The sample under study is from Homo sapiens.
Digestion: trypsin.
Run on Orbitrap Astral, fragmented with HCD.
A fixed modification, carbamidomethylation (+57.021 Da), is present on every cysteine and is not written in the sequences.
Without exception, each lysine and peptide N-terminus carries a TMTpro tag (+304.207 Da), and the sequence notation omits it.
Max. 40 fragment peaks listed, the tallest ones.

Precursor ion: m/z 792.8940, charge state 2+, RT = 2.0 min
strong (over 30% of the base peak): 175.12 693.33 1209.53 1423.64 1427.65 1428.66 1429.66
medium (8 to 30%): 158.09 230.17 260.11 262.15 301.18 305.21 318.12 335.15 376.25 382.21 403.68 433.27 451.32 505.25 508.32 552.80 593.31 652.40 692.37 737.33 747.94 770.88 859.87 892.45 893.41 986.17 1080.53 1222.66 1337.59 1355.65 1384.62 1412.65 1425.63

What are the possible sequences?
AGCVAESTAVCR
How sure: confident

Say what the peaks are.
{"y1": 175.12, "y2": 335.15, "y4": 505.25, "y6": 693.33, "y8": 893.41, "y11": 1209.53, "b1": 376.25, "b2": 433.27, "b3": 593.31, "b4": 692.37, "b6": 892.45, "b8": 1080.53, "y1-NH3": 158.09, "y2-NH3": 318.12, "cleaved tag": 305.21}

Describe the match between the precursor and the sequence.
Computed m/z 792.8933, giving +0.9 ppm error.

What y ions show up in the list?
y1, y2, y4, y6, y8 and y11.

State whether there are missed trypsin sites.
No missed sites.